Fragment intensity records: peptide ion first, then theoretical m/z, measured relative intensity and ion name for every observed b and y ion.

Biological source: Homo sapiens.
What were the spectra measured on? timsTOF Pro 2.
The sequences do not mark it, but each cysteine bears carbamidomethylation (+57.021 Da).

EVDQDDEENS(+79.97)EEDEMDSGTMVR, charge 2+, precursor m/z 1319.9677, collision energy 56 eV
[175.119, 82.4] = y1
[506.276, 45.1] = y4
[563.297, 56.9] = y5
[650.329, 31.4] = y6
[702.258, 52.9] = b6
[765.356, 66.7] = y7
[831.300, 54.9] = b7
[896.396, 100.0] = y8
[1025.439, 58.8] = y9
[1140.466, 21.6] = y10
[1269.509, 41.2] = y11
[1398.551, 38.2] = y12
[1565.550, 20.6] = y13
[1679.592, 54.9] = y14

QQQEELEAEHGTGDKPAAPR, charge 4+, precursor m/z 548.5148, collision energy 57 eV
[175.119, 10.8] = y1
[256.153, 12.0] = y5++
[257.124, 5.4] = b2
[272.172, 23.6] = y2
[343.209, 11.1] = y3
[414.246, 49.2] = y4
[485.259, 10.9] = y10++
[511.299, 100.0] = y5
[553.789, 31.5] = y11++
[618.310, 13.1] = y12++
[639.394, 37.2] = y6
[643.268, 6.9] = b5
[653.829, 12.0] = y13++
[754.421, 8.1] = y7
[811.442, 12.3] = y8
[839.413, 8.1] = y16++
[912.490, 13.0] = y9
[969.511, 12.8] = y10
[1106.570, 3.7] = y11
[1235.613, 4.7] = y12
[1435.692, 11.3] = y14

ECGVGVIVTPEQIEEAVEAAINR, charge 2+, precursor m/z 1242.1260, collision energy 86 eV
[290.081, 72.6] = b2
[446.170, 61.9] = b4
[503.192, 83.3] = b5
[544.320, 73.8] = y5
[602.260, 52.4] = b6
[715.344, 78.6] = b7
[814.413, 100.0] = b8
[843.468, 67.9] = y8
[915.460, 83.3] = b9
[972.511, 90.5] = y9
[1101.553, 53.6] = y10
[1471.739, 58.3] = y13
[1568.792, 50.0] = y14
[1669.839, 27.4] = y15
[1768.908, 23.8] = y16
[1881.992, 32.2] = y17

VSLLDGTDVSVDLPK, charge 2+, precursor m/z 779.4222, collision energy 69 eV
[187.108, 76.4] = b2
[244.166, 54.3] = y2
[300.192, 25.7] = b3
[357.250, 60.0] = y3
[413.276, 35.7] = b4
[472.277, 45.7] = y4
[528.303, 35.7] = b5
[571.345, 51.4] = y5
[658.377, 40.0] = y6
[686.372, 40.7] = b7
[757.445, 40.7] = y7
[801.399, 17.1] = b8
[872.472, 32.9] = y8
[900.467, 53.6] = b9
[973.520, 40.0] = y9
[1030.542, 85.0] = y10
[1145.568, 100.0] = y11
[1258.652, 15.7] = y12
[1371.737, 7.9] = y13
[1458.769, 26.4] = y14

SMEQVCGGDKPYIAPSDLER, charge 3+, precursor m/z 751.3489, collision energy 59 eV
[175.119, 23.4] = y1
[219.080, 31.6] = b2
[304.162, 21.8] = y2
[348.122, 44.0] = b3
[358.682, 18.4] = y6++
[394.201, 16.1] = y7++
[417.246, 94.3] = y3
[476.181, 34.8] = b4
[532.273, 25.6] = y4
[532.275, 25.6] = y9++
[575.249, 28.8] = b5
[580.801, 21.8] = y10++
[619.305, 20.9] = y5
[644.848, 19.9] = y11++
[702.362, 23.4] = y12++
[716.357, 100.0] = y6
[730.873, 22.5] = y13++
[735.280, 16.1] = b6
[759.383, 26.3] = y14++
[768.845, 25.3] = b14++
[787.394, 87.4] = y7
[792.302, 26.9] = b7
[839.399, 57.9] = y15++
[888.933, 22.8] = y16++
[900.479, 52.2] = y8
[952.962, 25.3] = y17++
[1017.483, 19.6] = y18++
[1063.542, 7.3] = y9
[1092.445, 12.3] = b10
[1160.595, 40.5] = y10
[1189.498, 8.2] = b11
[1288.690, 22.2] = y11
[1352.561, 11.7] = b12
[1403.717, 13.0] = y12
[1460.738, 25.0] = y13
[1465.645, 16.8] = b13
[1517.759, 16.8] = y14
[1536.682, 13.0] = b14

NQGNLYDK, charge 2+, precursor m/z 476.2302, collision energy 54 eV
[262.140, 100.0] = y2
[300.130, 80.9] = b3
[425.203, 54.2] = y3
[538.287, 98.1] = y4
[652.330, 31.8] = y5
[709.352, 24.2] = y6
[837.410, 18.5] = y7

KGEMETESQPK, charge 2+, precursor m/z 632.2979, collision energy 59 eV
[244.166, 56.4] = y2
[315.166, 66.4] = b3
[446.207, 83.2] = b4
[459.256, 100.0] = y4
[575.249, 73.3] = b5
[676.297, 69.3] = b6
[805.340, 33.7] = b7
[892.372, 33.7] = b8
[949.430, 40.6] = y8
[1020.430, 54.4] = b9
[1078.472, 19.8] = y9
[1135.494, 59.4] = y10

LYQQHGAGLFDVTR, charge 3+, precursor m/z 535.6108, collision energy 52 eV
[175.119, 16.8] = y1
[276.167, 12.3] = y2
[277.155, 35.6] = b2
[375.235, 59.1] = y3
[405.213, 7.0] = b3
[490.262, 28.6] = y4
[533.272, 21.1] = b4
[536.780, 43.8] = y10++
[558.285, 16.3] = b10++
[637.330, 74.6] = y5
[665.333, 23.3] = b12++
[670.331, 12.3] = b5
[727.352, 13.6] = b6
[746.371, 16.0] = y13++
[750.414, 18.4] = y6
[798.389, 17.9] = b7
[807.436, 66.6] = y7
[855.411, 23.0] = b8
[878.473, 36.9] = y8
[935.495, 100.0] = y9
[968.495, 18.2] = b9
[1072.553, 42.5] = y10
[1200.612, 16.3] = y11
[1328.671, 11.0] = y12

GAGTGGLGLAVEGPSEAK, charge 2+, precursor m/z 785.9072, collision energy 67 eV
[186.087, 11.8] = b3
[218.150, 22.2] = y2
[287.135, 15.8] = b4
[344.156, 24.0] = b5
[347.193, 24.9] = y3
[401.178, 11.2] = b6
[434.225, 19.6] = y4
[514.262, 9.9] = b7
[531.277, 23.0] = y5
[571.283, 13.3] = b8
[588.299, 100.0] = y6
[684.367, 11.0] = b9
[717.341, 79.7] = y7
[755.405, 6.1] = b10
[816.410, 29.1] = y8
[854.473, 8.4] = b11
[887.447, 22.2] = y9
[983.516, 7.2] = b12
[1000.531, 18.6] = y10
[1040.537, 10.3] = b13
[1057.552, 80.6] = y11
[1170.636, 20.9] = y12
[1227.658, 12.4] = y13
[1284.679, 41.1] = y14
[1385.727, 15.4] = y15
[1424.702, 1.9] = b17
[1442.749, 7.0] = y16

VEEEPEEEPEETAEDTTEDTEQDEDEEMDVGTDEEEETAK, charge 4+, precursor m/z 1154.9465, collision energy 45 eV
[147.113, 100.0] = y1
[218.150, 36.2] = y2
[229.118, 42.7] = b2
[319.198, 55.8] = y3
[358.161, 28.3] = b3
[448.240, 43.5] = y4
[487.203, 34.1] = b4
[577.283, 15.9] = y5
[584.256, 45.7] = b5
[604.270, 47.8] = y11++
[706.325, 21.7] = y6
[713.299, 73.2] = b6
[727.304, 30.4] = y13++
[835.368, 34.8] = y7
[842.341, 47.8] = b7
[950.395, 31.2] = y8
[971.384, 52.9] = b8
[978.381, 38.4] = y17++
[1051.443, 42.7] = y9
[1108.464, 47.8] = y10
[1207.532, 43.5] = y11
[1322.559, 34.8] = y12
[1326.522, 19.6] = b11
[1453.600, 19.6] = y13
[1498.607, 16.7] = b13
[1582.642, 14.5] = y14
[1826.712, 6.5] = y16